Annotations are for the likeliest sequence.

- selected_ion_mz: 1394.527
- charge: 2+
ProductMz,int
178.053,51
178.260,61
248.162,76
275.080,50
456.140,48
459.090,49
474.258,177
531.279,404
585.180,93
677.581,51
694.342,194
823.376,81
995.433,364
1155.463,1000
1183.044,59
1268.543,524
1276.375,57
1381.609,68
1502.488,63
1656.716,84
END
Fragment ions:
y2 248.162
internal-NC(cam) 275.080
b5-H2O 456.140
y4 474.258
y5 531.279
b6-H2O 585.180
y6 694.342
y7 823.376
y9 995.433
y10 1155.463
y11 1268.543
b12-NH3 1276.375
y12 1381.609
b14-H2O 1502.488
Call: EDDGGEDDDANC(cam)NLIC(cam)GDEYGPETK
Assignment confidence: 90%
Not ruled out: none
Modified residues: carbamidomethylation on C12 and carbamidomethylation on C16 | Elemental formula: C109H162N30O52S2 | Theoretical neutral mass: 2787.0396 Da | Explained intensity: 90% | Cleavages seen: 9 of 24 | Protein: ATP-dependent RNA helicase A (Dhx9, O70133) | Protein's organism: Mus musculus

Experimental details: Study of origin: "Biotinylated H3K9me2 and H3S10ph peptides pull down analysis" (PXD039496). The sample was taken from Mus musculus. Proteins were proteolysed with trypsin. Source instrument: Orbitrap Fusion Lumos. The software merged each recognised isotope cluster into one peak at charge 1.